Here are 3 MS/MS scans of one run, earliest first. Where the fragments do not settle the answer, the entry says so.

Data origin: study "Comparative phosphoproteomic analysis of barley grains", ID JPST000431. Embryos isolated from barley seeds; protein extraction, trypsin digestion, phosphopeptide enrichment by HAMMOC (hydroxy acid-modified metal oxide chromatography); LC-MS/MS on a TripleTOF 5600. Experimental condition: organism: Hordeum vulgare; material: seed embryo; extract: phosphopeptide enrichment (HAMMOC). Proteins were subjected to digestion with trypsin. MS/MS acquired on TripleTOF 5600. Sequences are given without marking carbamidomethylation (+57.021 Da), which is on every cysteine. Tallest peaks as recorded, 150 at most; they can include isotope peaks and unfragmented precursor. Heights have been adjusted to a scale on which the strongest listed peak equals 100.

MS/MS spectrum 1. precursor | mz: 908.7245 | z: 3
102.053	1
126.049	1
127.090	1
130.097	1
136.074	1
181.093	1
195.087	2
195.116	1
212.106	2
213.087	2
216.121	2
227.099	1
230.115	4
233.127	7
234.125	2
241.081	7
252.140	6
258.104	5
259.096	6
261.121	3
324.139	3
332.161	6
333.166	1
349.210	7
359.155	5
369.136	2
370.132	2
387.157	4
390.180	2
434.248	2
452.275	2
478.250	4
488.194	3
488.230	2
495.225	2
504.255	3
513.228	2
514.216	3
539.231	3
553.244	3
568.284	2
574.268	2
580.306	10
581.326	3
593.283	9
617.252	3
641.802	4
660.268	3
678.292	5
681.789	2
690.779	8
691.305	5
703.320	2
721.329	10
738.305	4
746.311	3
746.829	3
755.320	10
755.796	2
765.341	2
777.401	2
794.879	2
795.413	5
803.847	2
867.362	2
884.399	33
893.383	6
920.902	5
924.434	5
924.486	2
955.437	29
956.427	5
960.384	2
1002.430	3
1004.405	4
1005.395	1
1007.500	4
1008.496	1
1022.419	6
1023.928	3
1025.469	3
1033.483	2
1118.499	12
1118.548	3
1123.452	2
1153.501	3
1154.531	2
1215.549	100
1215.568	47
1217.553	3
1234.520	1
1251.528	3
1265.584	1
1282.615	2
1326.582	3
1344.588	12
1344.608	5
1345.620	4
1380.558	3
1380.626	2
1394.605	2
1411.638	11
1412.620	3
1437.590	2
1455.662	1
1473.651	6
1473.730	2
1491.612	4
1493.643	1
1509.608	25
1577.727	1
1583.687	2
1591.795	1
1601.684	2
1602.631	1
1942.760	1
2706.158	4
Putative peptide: T(+79.97)PASLQSQETQEEPYAYQDETTK
Assignment confidence: leaning, 80%
Next best: TPAS(+79.97)LQSQETQEEPYAYQDETTK - doubtful, 20%
Same sequence; the site is what is uncertain.
Marked peaks, taking the likeliest candidate:
349.21	y3
478.25	y4
593.28	y5
721.33	y6
884.40	y7
955.44	y8
1118.50	y9
1215.55	y10
1344.59	y11
1473.65	y12
1601.68	y13
1023.93	y17++
678.29	b6
893.38	b8
1022.42	b9
1123.45	b10
1251.53	b11
1380.56	b12
1509.61	b13
703.32	y6-H2O
867.36	y7-NH3
1326.58	y11-H2O
1583.69	y13-H2O
580.31	b6-H3PO4
660.27	b6-H2O
795.41	b8-H3PO4
924.43	b9-H3PO4
1004.41	b9-H2O
1005.40	b9-NH3
1025.47	b10-H3PO4
1234.52	b11-NH3
1282.62	b12-H3PO4
1411.64	b13-H3PO4
1491.61	b13-H2O
230.12	internal TQ
233.13	internal PY-CO
261.12	internal PY
332.16	internal PYA
359.16	internal QET
495.23	internal PYAY
738.31	internal PYAYQD
136.07	imm(Y)
333.17	internal PYA M+1

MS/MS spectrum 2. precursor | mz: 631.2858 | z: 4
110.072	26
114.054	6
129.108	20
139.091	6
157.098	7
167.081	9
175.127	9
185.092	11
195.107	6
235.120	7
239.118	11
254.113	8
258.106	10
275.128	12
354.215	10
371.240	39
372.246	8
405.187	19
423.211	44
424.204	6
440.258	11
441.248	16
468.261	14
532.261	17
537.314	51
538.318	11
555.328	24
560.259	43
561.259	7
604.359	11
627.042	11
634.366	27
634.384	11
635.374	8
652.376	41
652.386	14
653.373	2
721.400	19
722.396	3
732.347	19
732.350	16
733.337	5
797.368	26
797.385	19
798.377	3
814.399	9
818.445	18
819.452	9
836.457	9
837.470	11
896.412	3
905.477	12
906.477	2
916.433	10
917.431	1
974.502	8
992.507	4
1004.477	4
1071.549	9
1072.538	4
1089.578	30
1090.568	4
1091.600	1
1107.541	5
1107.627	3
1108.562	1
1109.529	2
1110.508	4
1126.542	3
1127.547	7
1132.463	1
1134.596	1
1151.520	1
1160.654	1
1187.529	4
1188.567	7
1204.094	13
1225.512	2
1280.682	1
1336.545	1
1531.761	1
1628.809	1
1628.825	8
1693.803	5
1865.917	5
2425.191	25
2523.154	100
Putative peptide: (+42.01)-AATHHPAS(+79.97)PTGGKPSSPS(+79.97)PPSPVR
Assignment confidence: leaning, 75%
Next best: (+42.01)-AATHHPAS(+79.97)PTGGKPSSPSPPS(+79.97)PVR - doubtful, 25%
Same sequence; the site is what is uncertain.
Marked peaks, taking the likeliest candidate:
371.24	y3
555.33	y5
652.38	y6
916.43	y8
1187.53	y11
814.40	y16++
114.05	b1
185.09	b2
560.26	b5
354.22	y3-NH3
440.26	y4-H2O
441.25	y4-NH3
537.31	y5-H2O
634.37	y6-H2O
721.40	y7-H3PO4
818.45	y8-H3PO4
905.48	y9-H3PO4
992.51	y10-H3PO4
1089.58	y11-H3PO4
1110.51	y21-NH3++
167.08	b2-H2O
405.19	b4-H2O
797.37	b8-H3PO4
1132.46	b11-H2O
1109.53	b12-H3PO4
157.10	a2
532.26	a5
627.04	prec-NH3++++
235.12	internal HP
275.13	internal HH
110.07	imm(H)
372.25	y3 M+1
538.32	y5-H2O M+1
561.26	b5 M+1
635.37	y6-H2O M+1
653.37	y6 M+1
798.38	b8-H3PO4 M+1
819.45	y8-H3PO4 M+1
906.48	y9-H3PO4 M+1
917.43	y8 M+1

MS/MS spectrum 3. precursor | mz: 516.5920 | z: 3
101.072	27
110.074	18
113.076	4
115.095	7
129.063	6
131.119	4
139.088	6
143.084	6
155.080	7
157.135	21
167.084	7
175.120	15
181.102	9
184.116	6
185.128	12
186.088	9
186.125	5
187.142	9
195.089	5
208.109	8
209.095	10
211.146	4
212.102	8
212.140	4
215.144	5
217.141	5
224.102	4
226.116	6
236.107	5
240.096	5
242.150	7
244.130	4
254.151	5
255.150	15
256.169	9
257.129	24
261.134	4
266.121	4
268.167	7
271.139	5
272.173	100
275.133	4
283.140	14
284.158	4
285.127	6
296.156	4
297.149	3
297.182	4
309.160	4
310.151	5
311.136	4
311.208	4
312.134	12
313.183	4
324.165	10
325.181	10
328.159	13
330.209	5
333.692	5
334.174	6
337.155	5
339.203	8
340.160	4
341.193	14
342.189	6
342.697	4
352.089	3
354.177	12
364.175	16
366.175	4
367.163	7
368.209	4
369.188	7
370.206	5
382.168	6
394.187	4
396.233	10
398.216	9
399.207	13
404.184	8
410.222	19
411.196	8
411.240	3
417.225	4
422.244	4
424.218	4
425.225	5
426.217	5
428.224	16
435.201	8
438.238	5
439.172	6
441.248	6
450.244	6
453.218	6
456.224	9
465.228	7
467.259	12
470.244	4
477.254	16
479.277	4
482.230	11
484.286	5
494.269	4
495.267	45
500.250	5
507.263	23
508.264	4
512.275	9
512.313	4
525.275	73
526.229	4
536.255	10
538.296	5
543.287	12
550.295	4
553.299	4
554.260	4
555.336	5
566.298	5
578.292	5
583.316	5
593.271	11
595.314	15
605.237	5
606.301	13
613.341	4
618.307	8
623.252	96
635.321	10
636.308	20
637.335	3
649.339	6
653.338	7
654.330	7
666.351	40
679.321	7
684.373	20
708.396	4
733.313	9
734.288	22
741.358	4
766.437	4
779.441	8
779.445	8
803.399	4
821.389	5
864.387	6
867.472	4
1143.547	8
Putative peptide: LAAGQAATIQPSS(+79.97)PR
Assignment confidence: confident, 98%
Modified residues: phosphorylation on S13
Molecular formula: C62H107N20O24P
Error: +2.4 ppm
Marked peaks:
175.12	y1
272.17	y2
439.17	y3
623.25	y5
312.13	y5++
864.39	y7
554.26	y10++
618.31	y11++
185.13	b2
256.17	b3
313.18	b4
441.25	b5
512.28	b6
583.32	b7
684.37	b8
255.15	y2-NH3
341.19	y3-H3PO4
428.22	y4-H3PO4
525.28	y5-H3PO4
605.24	y5-H2O
653.34	y6-H3PO4
733.31	y6-H2O
734.29	y6-NH3
367.16	y6-H2O++
766.44	y7-H3PO4
867.47	y8-H3PO4
424.22	b5-NH3
494.27	b6-H2O
495.27	b6-NH3
566.30	b7-NH3
666.35	b8-H2O
779.44	b9-H2O
157.14	a2
484.29	a6
186.09	internal GQ
242.15	internal IQ
244.13	internal AAT
271.14	internal QAA
339.20	internal IQP
101.07	imm(Q)